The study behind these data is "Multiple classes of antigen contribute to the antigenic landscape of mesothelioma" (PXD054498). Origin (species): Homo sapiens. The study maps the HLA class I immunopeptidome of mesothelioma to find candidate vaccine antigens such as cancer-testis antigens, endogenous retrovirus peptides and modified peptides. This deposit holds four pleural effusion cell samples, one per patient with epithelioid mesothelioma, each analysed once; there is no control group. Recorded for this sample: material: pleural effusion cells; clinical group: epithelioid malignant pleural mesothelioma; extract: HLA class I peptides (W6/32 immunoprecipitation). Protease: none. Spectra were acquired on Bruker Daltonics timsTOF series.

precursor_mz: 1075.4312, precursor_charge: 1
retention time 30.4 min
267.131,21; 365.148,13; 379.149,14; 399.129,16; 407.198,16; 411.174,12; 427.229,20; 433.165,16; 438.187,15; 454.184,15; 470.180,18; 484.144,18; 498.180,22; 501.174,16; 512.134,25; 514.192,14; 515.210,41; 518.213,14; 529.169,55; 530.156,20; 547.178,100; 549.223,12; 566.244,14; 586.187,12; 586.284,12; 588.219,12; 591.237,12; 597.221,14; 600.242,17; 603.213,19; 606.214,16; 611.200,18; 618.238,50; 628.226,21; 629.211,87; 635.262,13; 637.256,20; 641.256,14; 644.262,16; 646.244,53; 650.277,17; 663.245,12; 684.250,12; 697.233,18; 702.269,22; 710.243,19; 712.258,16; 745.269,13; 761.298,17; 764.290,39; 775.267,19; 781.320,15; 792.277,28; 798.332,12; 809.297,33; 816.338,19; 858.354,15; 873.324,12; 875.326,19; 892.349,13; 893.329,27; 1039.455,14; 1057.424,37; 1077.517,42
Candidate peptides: {"MENGDVYTF": "90%"}
Modified residues: none
Molecular formula: C47H66N10O17S
Mass error: -8.3 ppm
Backbone bonds with an ion: 3 of 8
Organism: Homo sapiens
Neutral mass: 1074.424 Da
Residues whose order the peaks leave open: M1-D5, T8-F9
Peak labels: 267.131 = y2, 529.169 = b5-H2O, 530.156 = b5-NH3, 547.178 = b5, 628.226 = b6-H2O, 629.211 = b6-NH3, 646.244 = b6, 781.320 = a7, 792.277 = b7-NH3, 798.332 = y7-NH3, 809.297 = b7, 892.349 = b8-H2O, 893.329 = b8-NH3, 1057.424 = precursor-H2O